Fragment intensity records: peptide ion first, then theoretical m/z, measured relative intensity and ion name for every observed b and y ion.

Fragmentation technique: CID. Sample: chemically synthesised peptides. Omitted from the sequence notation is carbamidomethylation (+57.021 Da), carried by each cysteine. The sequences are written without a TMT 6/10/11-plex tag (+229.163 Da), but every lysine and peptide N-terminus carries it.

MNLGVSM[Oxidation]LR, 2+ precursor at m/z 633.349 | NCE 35
288.2030 130 y2
339.6838 30 y6^2
361.2107 350 b1
435.2384 30 y3
475.2536 420 b2
522.2704 160 y4
588.3377 519 b3
621.3389 50 y5
645.3591 450 b4
678.3604 350 y6
744.4276 999 b5
791.4444 180 y7
831.4596 420 b6
905.4873 360 y8
978.4950 260 b7
1091.5791 290 b8

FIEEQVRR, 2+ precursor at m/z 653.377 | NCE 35
331.2201 10 y2
377.2386 70 b1
465.2618 10 y7^2
490.3227 60 b2
558.3470 130 y4
566.3217 200 b7^2
619.3653 260 b3
687.3896 120 y5
748.4079 210 b4
816.4323 40 y6
876.4664 70 b5
929.5163 50 y7
975.5349 110 b6
1131.6360 999 b7

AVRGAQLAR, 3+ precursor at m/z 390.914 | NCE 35
175.1190 569 y1
180.1237 10 y3^2
244.1530 30 y4^2
246.1561 140 y2
278.6920 280 b3^2
279.6715 90 y5^2
301.2073 180 b1
307.2028 80 b4^2
308.1823 40 y6^2
342.7213 80 b5^2
359.2401 529 y3
400.2757 220 b2
406.7506 470 b6^2
435.7670 110 y8^2
463.2927 999 b7^2
487.2987 430 y4
498.8112 989 b8^2
556.3768 80 b3
558.3358 80 y5
615.3573 290 y6
684.4354 20 b5
812.4940 30 b6
925.5781 10 b7

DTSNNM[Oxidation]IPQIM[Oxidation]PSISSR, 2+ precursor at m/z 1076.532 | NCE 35
646.3519 375 y6
647.3198 125 b4
793.3873 250 y7
908.3981 250 b6
1021.4822 874 b7
1131.5826 999 y10
1359.6776 250 b10
1506.7130 125 b11

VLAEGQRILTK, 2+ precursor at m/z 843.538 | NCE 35
329.2386 666 b1
376.2757 888 y1
430.3000 111 y5^2
442.3227 222 b2
477.3234 444 y2
513.3598 222 b3
522.8400 777 y7^2
548.8375 222 b8^2
587.3613 111 y8^2
590.4075 222 y3
622.8798 111 y9^2
642.4024 777 b4
655.9033 999 b10^2
679.4219 111 y10^2
699.4238 666 b5
703.4915 333 y4
827.4824 888 b6
983.5836 222 b7
1044.6727 888 y7
1096.6676 111 b8
1209.7517 333 b9
1244.7524 111 y9
1310.7993 888 b10
1357.8364 555 y10

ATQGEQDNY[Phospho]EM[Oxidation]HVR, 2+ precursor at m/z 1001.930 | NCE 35
301.2073 60 b1
402.2550 50 b2
411.2463 50 y3
530.3136 150 b3
558.2817 70 y4
587.3350 50 b4
687.3243 60 y5
716.3776 260 b5
801.3062 20 y12^2
844.4362 120 b6
851.8300 70 y13^2
914.8741 80 b13^2
930.3539 589 y6
959.4631 999 b7
1044.3969 519 y7
1073.5061 60 b8
1159.4238 90 y8
1287.4824 10 y9
1316.5358 70 b9
1416.5250 10 y10
1445.5784 130 b10
1473.5464 100 y11
1592.6138 40 b11
1702.6527 60 y13
1729.6726 20 b12
1828.7411 80 b13

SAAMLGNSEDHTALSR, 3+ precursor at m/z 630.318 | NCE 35
262.1510 115 y2
317.2022 16 b1
342.6930 262 y6^2
375.2350 180 y3
388.2393 49 b2
400.2065 115 y7^2
446.2722 426 y4
459.2765 328 b3
464.7278 49 y8^2
508.2438 279 y9^2
547.3198 655 y5
565.2653 229 y10^2
590.3170 999 b4
593.7760 393 y11^2
650.3180 82 y12^2
671.8166 295 b11^2
684.3787 442 y6
703.4010 573 b5
715.8383 16 y13^2
722.3404 328 b12^2
751.3568 33 y14^2
757.8589 197 b13^2
760.4225 459 b6
786.8754 16 y15^2
799.4057 442 y7
814.4010 246 b14^2
857.9170 147 b15^2
874.4654 180 b7
928.4483 229 y8
961.4974 65 b8
1015.4803 147 y9
1090.5400 115 b9
1129.5232 33 y10
1186.5447 82 y11
1205.5670 246 b10
1299.6288 16 y12

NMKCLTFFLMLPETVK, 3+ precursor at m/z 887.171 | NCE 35
376.2757 50 y1
401.7472 30 y5^2
458.2893 20 y6^2
475.2536 30 b2
553.3168 20 b5^2
576.3918 60 y3
603.8406 30 b6^2
677.3748 140 b7^2
705.4344 30 y4
750.9090 500 b8^2
777.9438 20 y11^2
802.4872 999 y5
807.4510 969 b9^2
832.5115 10 b3
834.4858 10 y12^2
872.9713 609 b10^2
914.5012 10 y13^2
915.5712 200 y6
929.5133 869 b11^2
1046.6117 110 y7
1093.0848 20 b14^2
1142.6190 10 b15^2
1158.6504 10 y15^2
1159.6958 40 y8
1206.6740 10 b6
1306.7642 20 y9
1858.0193 10 b11

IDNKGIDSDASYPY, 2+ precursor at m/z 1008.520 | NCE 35
343.2543 23 b1
442.1973 23 y3
458.2812 184 b2
572.3242 23 b3
607.8609 655 b7^2
651.3769 34 b8^2
708.8904 896 b9^2
744.4089 207 b10^2
779.8830 23 y12^2
787.9249 678 b11^2
802.3254 11 y7
869.4566 999 b12^2
917.9830 115 b13^2
929.5820 46 b4
986.6035 23 b5
1099.6876 46 b6
1214.7145 195 b7
1416.7734 46 b9
1444.7157 11 y11
1487.8105 23 b10
1558.7587 115 y12
1574.8427 34 b11
1737.9060 80 b12

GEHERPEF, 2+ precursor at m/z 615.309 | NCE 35
287.1917 50 b1
295.1288 10 y2
341.6715 60 b4^2
392.1816 180 y3
416.2343 400 b2
419.7221 759 b5^2
468.2485 100 b6^2
472.2170 20 y7^2
532.7698 999 b7^2
548.2827 360 y4
553.2932 260 b3
677.3253 70 y5
682.3358 350 b4
814.3842 360 y6
838.4369 140 b5
935.4896 40 b6
943.4268 30 y7

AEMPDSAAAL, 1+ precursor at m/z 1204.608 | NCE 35
430.2499 240 b2
561.2904 390 b3
644.3250 70 y7
658.3431 20 b4
773.3701 999 b5
775.3655 40 y8
860.4022 230 b6
904.4081 10 y9
931.4393 490 b7
1002.4764 799 b8
1073.5134 969 b9